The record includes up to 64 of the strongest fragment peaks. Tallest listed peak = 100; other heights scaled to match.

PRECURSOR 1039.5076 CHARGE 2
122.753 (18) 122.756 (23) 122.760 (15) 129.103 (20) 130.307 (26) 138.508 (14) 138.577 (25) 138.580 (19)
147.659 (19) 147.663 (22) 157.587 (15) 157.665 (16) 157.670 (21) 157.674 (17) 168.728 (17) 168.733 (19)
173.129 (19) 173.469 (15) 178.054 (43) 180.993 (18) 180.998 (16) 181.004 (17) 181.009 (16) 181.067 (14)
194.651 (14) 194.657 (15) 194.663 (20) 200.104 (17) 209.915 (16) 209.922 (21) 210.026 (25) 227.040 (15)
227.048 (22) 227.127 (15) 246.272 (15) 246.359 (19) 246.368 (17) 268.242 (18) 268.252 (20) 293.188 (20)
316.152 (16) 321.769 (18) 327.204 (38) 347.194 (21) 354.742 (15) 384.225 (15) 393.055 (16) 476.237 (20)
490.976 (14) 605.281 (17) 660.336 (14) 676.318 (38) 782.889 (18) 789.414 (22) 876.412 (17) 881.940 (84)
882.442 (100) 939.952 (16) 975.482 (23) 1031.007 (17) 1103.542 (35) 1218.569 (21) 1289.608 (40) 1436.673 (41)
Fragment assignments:
m/z 347.194: y3+ +AEK
m/z 476.237: y4+ +E
m/z 605.281: y5+ +E
m/z 676.318: y6+ +A
m/z 1103.542: y9+ +WQI
m/z 1218.569: y10+ +D
m/z 1436.673: y12+ +FA
m/z 782.889: y13++ +K
m/z 881.940: y15++ +PT
m/z 316.152: b3+ +SLD
m/z 789.414: b7+
m/z 975.482: b9+ +AD
m/z 129.103: y1-H2O+
m/z 173.129: a2+
m/z 1031.007: p-NH3++
m/z 327.204: int. PTK
m/z 660.336: int. PTKFAD
m/z 882.442: y15++ isotope
Call: SLDPTKFADWQIAEEAEK
Chance of being right: 0.99
Could also be: -
Modified residues: none
Molecular formula: C93H140N22O32
Precursor mass error: +0.1 ppm
Intensity explained: 40%
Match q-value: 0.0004
From protein: Formate--tetrahydrofolate ligase (ftsH, Q1PUK7)
Measured neutral mass: 2077.001 Da
Order not fixed by the main ion series: S1-D3, P4-T5, W10-I12, A16-K18

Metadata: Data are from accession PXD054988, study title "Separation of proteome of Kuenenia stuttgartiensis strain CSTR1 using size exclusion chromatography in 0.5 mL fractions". organism=Candidatus Kuenenia stuttgartensis. Conditions of this sample: run type: fraction series; strain: CSTR1; material: cell extract; extract: size exclusion fraction F4 (0.5 mL); fraction: F4. For digestion, trypsin was used. Run on Orbitrap Fusion, fragmented with HCD.